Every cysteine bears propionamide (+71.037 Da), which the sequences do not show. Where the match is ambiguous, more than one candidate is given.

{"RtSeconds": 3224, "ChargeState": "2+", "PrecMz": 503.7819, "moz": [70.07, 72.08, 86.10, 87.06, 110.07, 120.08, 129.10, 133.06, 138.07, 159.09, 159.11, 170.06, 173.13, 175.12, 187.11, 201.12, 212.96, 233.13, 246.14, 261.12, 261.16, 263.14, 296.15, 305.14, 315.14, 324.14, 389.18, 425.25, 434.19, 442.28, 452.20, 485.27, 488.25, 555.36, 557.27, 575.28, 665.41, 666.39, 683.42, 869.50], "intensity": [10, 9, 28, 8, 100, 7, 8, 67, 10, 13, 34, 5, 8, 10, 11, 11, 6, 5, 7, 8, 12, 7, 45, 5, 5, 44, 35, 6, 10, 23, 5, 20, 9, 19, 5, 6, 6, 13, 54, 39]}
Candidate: HWQLPLGR
P(correct): 0.99
Modifications: none; Formula: C47H71N15O10; Monoisotopic mass: 1005.5508 Da; Precursor mass error: -1.6 ppm; Protein: Aromatic-L-amino-acid decarboxylase (DDC, P27718); Residues: 348-355; Species: Bos taurus; Order not shown by the fragments: P5-G7
Annotation: 175.12 y(1) +R, 442.28 y(4) +PLG, 555.36 y(5) +L, 683.42 y(6) +Q, 869.50 y(7) +W, 324.14 b(2) +HW, 452.20 b(3) +Q, 425.25 y(4)-NH3, 666.39 y(6)-NH3, 434.19 b(3)-H2O, 296.15 a(2), 315.14 int WQ, 70.07 imm P, 86.10 imm L/I, 110.07 imm H, 159.09 imm W

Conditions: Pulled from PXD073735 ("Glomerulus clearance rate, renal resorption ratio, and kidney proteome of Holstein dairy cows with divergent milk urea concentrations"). Organism: Bos taurus. Experimental condition: strain: German Holstein; material: kidney cortex and medulla; medium: total mixed ration, 15% crude protein. For digestion, trypsin was used. Data were collected on Q Exactive HF.